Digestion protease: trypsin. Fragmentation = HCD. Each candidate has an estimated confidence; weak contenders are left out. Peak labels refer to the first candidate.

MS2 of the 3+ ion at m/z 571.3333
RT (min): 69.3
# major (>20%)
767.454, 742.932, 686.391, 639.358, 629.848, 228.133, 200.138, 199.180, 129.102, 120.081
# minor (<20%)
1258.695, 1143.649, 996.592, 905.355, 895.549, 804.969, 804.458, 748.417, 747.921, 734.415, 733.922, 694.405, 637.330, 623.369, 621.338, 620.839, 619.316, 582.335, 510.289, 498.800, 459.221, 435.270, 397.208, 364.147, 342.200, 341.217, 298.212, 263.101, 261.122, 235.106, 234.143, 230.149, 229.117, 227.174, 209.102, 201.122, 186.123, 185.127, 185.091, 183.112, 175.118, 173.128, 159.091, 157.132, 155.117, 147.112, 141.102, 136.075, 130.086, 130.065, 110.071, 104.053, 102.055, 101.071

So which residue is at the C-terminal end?
That is arginine (R).

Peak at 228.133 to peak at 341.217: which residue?
The gap is 113.084, which matches leucine or isoleucine (L/I), residue mass 113.084.

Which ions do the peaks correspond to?
200.138 is a2, 742.932 is y12++, 120.081 is immonium F, 639.358 is y5, 228.133 is b2, 199.180 is internal IL-CO, 686.391 is y11++, 629.848 is y10++, 767.454 is y6, 175.118 is y1, 895.549 is y7, 227.174 is internal IL, 1258.695 is y10, 996.592 is y8, 342.200 is internal LID, 341.217 is b3, 230.149 is internal TK, 201.122 is internal ID-CO, 621.338 is y10-NH3++, 435.270 is y3, 498.800 is y8++, 229.117 is internal ID, 733.922 is y12-H2O++, 263.101 is internal DF, 734.415 is y12-NH3++, 620.839 is y10-H2O++, 364.147 is internal DFT, 582.335 is y4, 235.106 is internal DF-CO, 186.123 is internal KG

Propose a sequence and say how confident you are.
NILIDFTKKGFLFR
Confidence: 0.99

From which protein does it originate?
Hexokinase-1 (HK1, P19367), residues 756 to 769.